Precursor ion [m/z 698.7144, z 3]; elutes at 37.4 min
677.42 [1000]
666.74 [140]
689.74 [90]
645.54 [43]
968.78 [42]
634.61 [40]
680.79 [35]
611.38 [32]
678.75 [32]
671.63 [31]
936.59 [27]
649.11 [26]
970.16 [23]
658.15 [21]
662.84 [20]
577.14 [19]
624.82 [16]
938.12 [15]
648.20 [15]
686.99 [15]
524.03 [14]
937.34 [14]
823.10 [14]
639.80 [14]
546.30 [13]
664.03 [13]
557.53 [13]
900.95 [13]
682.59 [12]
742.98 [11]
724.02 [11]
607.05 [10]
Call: (tmt)-GVC(cam)PEM(ox)EQAGGK(tmt)K(tmt)
How sure: 60%
Annotated peaks: no ion series assigned

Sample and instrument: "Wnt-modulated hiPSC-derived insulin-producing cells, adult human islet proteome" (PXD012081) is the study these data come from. Derived from Homo sapiens. Sample details: run type: fraction series; material: hiPSC-derived pancreatic endocrine cells and adult pancreatic islets (mixed in TMT pool); extract: basic pH reversed-phase peptide fraction. The protease used was trypsin. These are CID spectra acquired on Orbitrap Fusion. Fragments were measured at unit resolution, so match them within 0.5 m/z.